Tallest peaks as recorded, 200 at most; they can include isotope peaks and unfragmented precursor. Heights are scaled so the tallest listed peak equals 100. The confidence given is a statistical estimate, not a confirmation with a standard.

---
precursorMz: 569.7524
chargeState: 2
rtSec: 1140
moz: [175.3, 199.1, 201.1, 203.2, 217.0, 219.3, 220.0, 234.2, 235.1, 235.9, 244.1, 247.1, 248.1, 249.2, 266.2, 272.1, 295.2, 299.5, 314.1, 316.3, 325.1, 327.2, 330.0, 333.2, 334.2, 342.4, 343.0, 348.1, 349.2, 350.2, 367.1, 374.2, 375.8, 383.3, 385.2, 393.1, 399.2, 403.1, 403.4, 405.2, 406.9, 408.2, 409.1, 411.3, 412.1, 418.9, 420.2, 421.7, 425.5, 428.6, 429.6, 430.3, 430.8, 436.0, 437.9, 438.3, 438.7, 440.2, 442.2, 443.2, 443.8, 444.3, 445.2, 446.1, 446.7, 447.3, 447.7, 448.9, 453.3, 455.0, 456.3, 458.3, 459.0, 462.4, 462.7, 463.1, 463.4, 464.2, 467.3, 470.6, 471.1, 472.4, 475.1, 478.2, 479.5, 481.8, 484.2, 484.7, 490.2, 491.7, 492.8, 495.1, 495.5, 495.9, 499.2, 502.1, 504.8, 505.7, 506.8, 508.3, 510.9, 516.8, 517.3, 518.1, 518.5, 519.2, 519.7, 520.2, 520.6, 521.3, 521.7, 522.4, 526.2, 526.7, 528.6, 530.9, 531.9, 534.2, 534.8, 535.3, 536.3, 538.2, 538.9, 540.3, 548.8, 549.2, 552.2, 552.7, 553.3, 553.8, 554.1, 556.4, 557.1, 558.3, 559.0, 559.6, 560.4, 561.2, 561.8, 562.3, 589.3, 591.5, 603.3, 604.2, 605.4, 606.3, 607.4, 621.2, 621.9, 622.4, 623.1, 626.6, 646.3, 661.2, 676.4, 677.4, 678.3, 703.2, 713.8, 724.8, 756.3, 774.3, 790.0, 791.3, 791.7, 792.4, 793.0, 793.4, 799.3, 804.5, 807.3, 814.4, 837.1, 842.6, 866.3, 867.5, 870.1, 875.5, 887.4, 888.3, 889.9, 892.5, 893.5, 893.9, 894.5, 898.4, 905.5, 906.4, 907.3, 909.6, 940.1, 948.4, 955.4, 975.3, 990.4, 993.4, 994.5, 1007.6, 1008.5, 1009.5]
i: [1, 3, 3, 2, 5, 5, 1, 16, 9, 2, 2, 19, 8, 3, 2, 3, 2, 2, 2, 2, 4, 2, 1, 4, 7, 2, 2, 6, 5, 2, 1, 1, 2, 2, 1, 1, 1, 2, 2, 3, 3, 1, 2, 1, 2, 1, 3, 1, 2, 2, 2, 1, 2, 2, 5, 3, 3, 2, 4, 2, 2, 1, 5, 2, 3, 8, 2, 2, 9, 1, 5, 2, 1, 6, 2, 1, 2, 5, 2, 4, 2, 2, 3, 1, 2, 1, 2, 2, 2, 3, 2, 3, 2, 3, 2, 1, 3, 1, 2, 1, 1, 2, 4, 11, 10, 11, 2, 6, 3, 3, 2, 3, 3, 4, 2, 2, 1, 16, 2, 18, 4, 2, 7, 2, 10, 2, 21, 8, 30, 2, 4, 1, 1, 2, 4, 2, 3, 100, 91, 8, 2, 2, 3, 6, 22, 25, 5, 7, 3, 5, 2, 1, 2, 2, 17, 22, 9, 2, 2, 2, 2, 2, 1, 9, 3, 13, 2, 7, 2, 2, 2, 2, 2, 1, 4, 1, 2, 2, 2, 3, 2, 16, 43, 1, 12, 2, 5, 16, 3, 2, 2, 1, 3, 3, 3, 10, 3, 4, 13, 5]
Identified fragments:
y2	234.2
b2	247.1
y3	333.2
b3	348.1
b4-18	445.2
b5	534.2
precursor-18^2	561.2
b6-18	603.3
y6	605.4
b6	621.2
y7	676.4
b7	678.3
y8	791.3
b9-17	888.3
y9	892.5
b10-17	975.3
y10-17	990.4
Matches:
  MDTDASGQVSK (confidence 0.99)
Mods: none | Monoisotopic mass: 1137.4972 Da | Precursor error: -6.1 ppm | Explained intensity: 24% | Bonds covered: 8 of 10 | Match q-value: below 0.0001 | Protein match: EF-hand domain-containing protein (AB1Y20_011141, A0AB34IL00) | Location: 283-293 | Precursor neutral mass: 1137.490 Da

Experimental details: Derived from Prymnesium parvum. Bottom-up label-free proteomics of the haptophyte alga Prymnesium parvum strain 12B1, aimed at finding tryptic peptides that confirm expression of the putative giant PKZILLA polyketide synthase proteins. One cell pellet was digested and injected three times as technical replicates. Recorded for this sample: strain: 12B1; material: lyophilized cell pellet; extract: tryptic peptides (urea/SDS lysate). The sample was digested using trypsin. Instrument and fragmentation method: Orbitrap Fusion, CID. Fragment masses are of low resolution, good to about 0.5 m/z.